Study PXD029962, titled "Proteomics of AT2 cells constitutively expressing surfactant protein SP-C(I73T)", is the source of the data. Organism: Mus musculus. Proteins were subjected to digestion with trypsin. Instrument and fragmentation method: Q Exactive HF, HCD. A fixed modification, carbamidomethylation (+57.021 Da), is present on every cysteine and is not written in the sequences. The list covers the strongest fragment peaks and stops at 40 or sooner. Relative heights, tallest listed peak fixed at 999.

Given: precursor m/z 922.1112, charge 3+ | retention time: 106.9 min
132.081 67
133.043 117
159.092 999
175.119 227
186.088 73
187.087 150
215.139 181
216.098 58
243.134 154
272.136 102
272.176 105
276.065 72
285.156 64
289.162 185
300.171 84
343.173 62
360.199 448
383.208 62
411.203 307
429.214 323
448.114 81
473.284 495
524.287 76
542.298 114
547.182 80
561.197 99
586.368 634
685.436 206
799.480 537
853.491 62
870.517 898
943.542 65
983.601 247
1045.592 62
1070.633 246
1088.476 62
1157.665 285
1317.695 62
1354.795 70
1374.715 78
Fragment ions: y1 = 175.119, y2 = 289.162, y3 = 360.199, y4 = 473.284, y5 = 586.368, y6 = 685.436, y7 = 799.480, y8 = 870.517, y9 = 983.601, y10 = 1070.633, y11 = 1157.665, y12 = 1317.695, y13 = 1374.715, b2 = 243.134, b3 = 429.214, b4 = 542.298, b9 = 1088.476, y2-NH3 = 272.136, y3-NH3 = 343.173, y8-NH3 = 853.491, b3-H2O = 411.203, b4-H2O = 524.287, a2 = 215.139, int. AN = 186.088, int. TN = 216.098, int. LW-CO = 272.176, int. DC = 276.065, int. ANV = 285.156, int. LW = 300.171, int. GDCD = 448.114, Imm-C(cam) = 133.043, Imm-W = 159.092
Top candidate: ELWLGDCDVTNSGCSSLANVLLANR (99%)
PTMs: only the fixed ones
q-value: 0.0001
Source protein: Ribonuclease inhibitor (Rnh1, Q91VI7)
Location: 369-393
Organism: Mus musculus
Residues the ladder does not order: E1-L2, G5-V9, T10-S12